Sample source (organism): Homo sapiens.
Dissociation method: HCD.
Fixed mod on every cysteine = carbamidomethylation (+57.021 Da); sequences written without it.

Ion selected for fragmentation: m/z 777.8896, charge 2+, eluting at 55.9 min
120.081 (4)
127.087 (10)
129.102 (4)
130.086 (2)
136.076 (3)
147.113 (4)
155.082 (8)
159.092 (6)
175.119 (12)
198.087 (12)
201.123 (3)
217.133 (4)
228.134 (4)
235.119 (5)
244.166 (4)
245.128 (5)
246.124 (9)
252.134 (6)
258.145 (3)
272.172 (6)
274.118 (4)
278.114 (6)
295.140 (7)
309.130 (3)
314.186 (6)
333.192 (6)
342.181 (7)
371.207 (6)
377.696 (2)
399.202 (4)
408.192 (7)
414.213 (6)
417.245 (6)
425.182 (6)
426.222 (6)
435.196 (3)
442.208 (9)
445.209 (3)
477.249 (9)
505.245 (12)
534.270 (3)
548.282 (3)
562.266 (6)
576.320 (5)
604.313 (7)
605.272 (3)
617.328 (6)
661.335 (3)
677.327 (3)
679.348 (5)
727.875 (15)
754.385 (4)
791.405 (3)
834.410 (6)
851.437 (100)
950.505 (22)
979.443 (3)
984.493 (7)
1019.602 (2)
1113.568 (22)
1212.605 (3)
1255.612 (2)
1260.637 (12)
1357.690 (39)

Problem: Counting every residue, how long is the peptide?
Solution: Peptide length = 13 residues.

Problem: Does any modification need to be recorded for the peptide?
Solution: Yes, record carbamylation on the N-terminus.

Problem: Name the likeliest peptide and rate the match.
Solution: (+43.01)-GPPFYVPHAEIER (prob. 99%)

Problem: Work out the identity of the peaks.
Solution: y(7)+ (851.437) | y(11)+ (1357.690) | y(9)+ (1113.568) | y(8)+ (950.505) | y(12)++ (727.875) | y(10)+ (1260.637) | b(2)+ (198.087) | y(1)+ (175.119) | b(9)++ (505.245) | b(4)+ (442.208) | PFY internal (408.192) | PPFYV internal (604.313) | b(3)+ (295.140) | PPF internal (342.181) | y(7)++ (426.222) | y(3)+ (417.245) | y(5)+ (617.328) | y(7)-NH3+ (834.410) | a(4)+ (414.213) | PF internal (245.128) | y(11)++ (679.348) | PH internal (235.119) | y(6)+ (754.385) | Imm-F (120.081) | PF-CO internal (217.133) | Imm-Y (136.076) | PHAEIE internal (677.327) | PHAE internal (435.196) | y(9)-H2O++ (548.282) | b(5)+ (605.272) | y(6)++ (377.696)

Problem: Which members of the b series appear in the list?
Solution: b2, b3, b4, b5 and b9.

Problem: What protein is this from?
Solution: Thiopurine S-methyltransferase (TPMT, P51580), residues 194 to 206.

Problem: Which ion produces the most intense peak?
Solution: The identity of the m/z 851.437 peak is y(7)+: the last 7 residues (PHAEIER), charge 1+.

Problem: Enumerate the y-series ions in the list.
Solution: y1, y3, y5, y6, y7, y8, y9, y10, y11 and y12.